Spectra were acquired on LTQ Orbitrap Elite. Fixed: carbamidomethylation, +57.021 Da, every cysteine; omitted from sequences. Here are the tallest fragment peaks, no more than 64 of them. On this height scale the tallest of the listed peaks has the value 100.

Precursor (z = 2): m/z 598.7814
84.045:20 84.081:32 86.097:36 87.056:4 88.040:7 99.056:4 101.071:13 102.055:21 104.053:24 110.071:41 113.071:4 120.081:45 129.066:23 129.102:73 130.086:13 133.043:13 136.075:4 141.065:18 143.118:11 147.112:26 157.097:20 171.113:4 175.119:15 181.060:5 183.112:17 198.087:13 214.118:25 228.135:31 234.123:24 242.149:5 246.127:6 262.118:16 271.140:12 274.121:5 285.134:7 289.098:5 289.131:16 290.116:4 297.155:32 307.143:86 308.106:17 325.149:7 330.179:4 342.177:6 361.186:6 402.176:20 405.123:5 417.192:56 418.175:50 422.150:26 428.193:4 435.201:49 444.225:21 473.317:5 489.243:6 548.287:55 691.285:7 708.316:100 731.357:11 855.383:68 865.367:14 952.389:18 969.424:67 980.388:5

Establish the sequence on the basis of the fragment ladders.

The precursor is at m/z 598.7814, its charge is 2+, and its neutral mass is 1195.548 Da.

y ions in order from the C-terminus, measured from water plus a proton (19.018):
y1 147.112: +128.094 = K
y2 307.143: +160.031 = C(+57.02)
y3 435.201: +128.058 = Q
y4 548.287: +113.086 = L/I
y5 708.316: +160.029 = C(+57.02)
y6 855.383: +147.067 = F
y7 969.424: +114.041 = N
From the last y ion to the whole peptide (MH+): 227.13 = perhaps A + R, or L/I + N, or Q + V (order unknown)

b ions: N-terminus first, starting mass one proton (1.007):
b? 129.066: +128.059 = perhaps Q, or A + G (order unknown)
b? 228.135: +99.069 = V
b? 342.177: +114.042 = N
b? 489.243: +147.066 = F

Result: <128.059>VNFCLQCK, incomplete where a mass is shown. L is written for L/I.

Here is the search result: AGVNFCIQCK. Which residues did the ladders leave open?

128.059: AG, 128.059 by calculation
Its calculated mass is 1195.548 Da, and the precursor gives 1195.548.

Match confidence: confident
Annotated peaks: 84.05 immonium Q-NH3, 84.08 immonium K-NH3, 86.10 immonium L/I, 87.06 immonium N, 101.07 a_2, 120.08 immonium F, 129.07 b_2, 129.10 y_1-H2O, 130.09 y_1-NH3, 133.04 immonium C(cam), 147.11 y_1, 157.10 internal GV, 214.12 internal VN, 228.14 b_3, 234.12 internal NF-CO, 242.15 internal IQ, 246.13 internal CI-CO, 262.12 internal NF, 271.14 internal GVN, 274.12 internal CI, 289.10 internal QC, 289.13 y_2-H2O, 290.12 y_2-NH3, 307.14 y_2, 308.11 internal FC, 325.15 b_4-NH3, 342.18 b_4, 361.19 internal VNF, 402.18 internal CIQ, 417.19 y_3-H2O, 418.18 y_3-NH3, 422.15 internal NFC, 428.19 y_6(2+), 435.20 y_3, 489.24 b_5, 548.29 y_4, 691.29 y_5-NH3, 708.32 y_5, 855.38 y_6, 952.39 y_7-NH3, 969.42 y_7